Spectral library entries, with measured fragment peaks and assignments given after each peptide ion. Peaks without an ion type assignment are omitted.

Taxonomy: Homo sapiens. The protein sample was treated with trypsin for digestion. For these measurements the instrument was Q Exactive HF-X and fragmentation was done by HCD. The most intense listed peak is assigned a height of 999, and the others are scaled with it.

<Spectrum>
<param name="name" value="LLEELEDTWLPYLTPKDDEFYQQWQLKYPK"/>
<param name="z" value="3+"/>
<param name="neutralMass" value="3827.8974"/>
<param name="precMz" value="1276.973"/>
<mass>354.1649 356.2177 372.1762 374.2061 407.2283 467.2523 475.2534 485.2596 535.3198 570.3447 598.3465 648.4027 727.3850 776.4671 842.3992 925.4417 943.4708 944.4603 962.5389 1057.0194 1107.5487 1111.5387 1129.5309 1164.0901 1224.5857 1242.6116 1285.6196 1294.1259 1350.6979 1494.2295 1607.7424 1657.8138 1772.8540 2113.0286</mass>
<I>115 237 334 109 265 77 163 462 101 106 180 92 94 74 119 111 165 94 84 333 219 143 174 164 87 66 137 999 296 106 126 87 87 173</I>
<ion>"internal LEE-H2O" "b3" "internal LEE" "internal LPY" "y3" "b4-H2O" "internal PYLT" "b4" "y4" "a5" "b5" "y5" "b6" "y6" "b7" "b8-H2O" "b8" "y14^2+" "y7" "y16^2+" "y17^2+" "b9-H2O" "b9" "y18^2+" "b20^2+" "b10" "y20-NH3^2+" "y20^2+" "y21^2+" "y23^2+" "y25-NH3^2+" "y12" "y13" "y16"</ion>
</Spectrum>
Confidence: 0.99

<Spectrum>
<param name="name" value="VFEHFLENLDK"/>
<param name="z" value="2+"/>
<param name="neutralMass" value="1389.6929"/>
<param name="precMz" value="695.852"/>
<mass>102.0552 110.0715 120.0808 129.1022 130.0862 147.1123 219.1490 247.1421 262.1383 508.2605 513.2384 646.3174 878.4489</mass>
<I>142 999 661 794 210 353 217 134 154 205 129 104 160</I>
<ion>"immonium E" "immonium H" "immonium F" "y1-H2O" "y1-NH3" "y1" "a2" "b2" "y2" "y8^2+" "b4" "y10^2+" "y7"</ion>
</Spectrum>
Confidence: 0.99

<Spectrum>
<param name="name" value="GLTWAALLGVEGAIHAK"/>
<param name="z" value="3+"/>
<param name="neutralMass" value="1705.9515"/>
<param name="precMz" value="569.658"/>
<mass>129.1023 130.0862 143.1179 147.1122 159.0912 171.1126 256.1655 272.1620 286.1390 329.1588 355.2075 596.3505 695.3875 707.3766 725.3917 863.4754 865.4866 881.4849 994.5643</mass>
<I>439 153 999 124 261 472 295 151 128 156 344 426 169 155 630 463 140 569 213</I>
<ion>"y1-H2O" "y1-NH3" "a2" "y1" "immonium W" "b2" "internal AAL" "b3" "internal GVE" "internal WAA" "y3" "y6" "b7-H2O" "y7-H2O" "y7" "y9-H2O" "b9-H2O" "y9" "y10"</ion>
</Spectrum>
Confidence: 0.99

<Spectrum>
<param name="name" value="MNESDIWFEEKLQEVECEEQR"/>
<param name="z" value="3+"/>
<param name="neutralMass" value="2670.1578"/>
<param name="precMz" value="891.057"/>
<mass>229.0634 244.0929 246.0895 277.1182 303.1769 331.1232 334.1540 358.1069 375.1326 432.2174 446.1512 462.1690 463.1968 560.1647 561.2606 577.1949 664.2681 695.8360 751.8380 760.3465 793.3136 816.3711 824.8777 889.4090 898.4058 982.9313 991.4515 1021.4163 1047.9873 1105.4983 1132.4613 1149.0320 1149.4919 1204.5541 1205.0292 1213.5465 1262.0449 1262.5541 1270.5569 1390.6646 1519.6841</mass>
<I>211 370 732 127 284 137 108 155 382 121 187 105 109 277 97 302 442 250 111 172 692 104 195 99 566 180 878 690 280 189 143 525 999 171 151 345 132 592 154 173 155</I>
<ion>"b2-NH3" "internal NE" "b2" "internal FE" "y2" "internal NES" "internal WF" "b3-NH3" "b3" "y3" "internal NESD" "b4" "internal WFE" "b5-NH3" "y4" "b5" "y5" "y11^2+" "y12-NH3^2+" "y12^2+" "y6" "y13-NH3^2+" "y13^2+" "y14-H2O^2+" "y14^2+" "y15-NH3^2+" "y15^2+" "y8" "y16^2+" "y17^2+" "y9-NH3" "y18^2+" "y9" "y19-H2O^2+" "y19-NH3^2+" "y19^2+" "y20-NH3^2+" "y10" "y20^2+" "y11" "y12"</ion>
</Spectrum>
Confidence: 0.99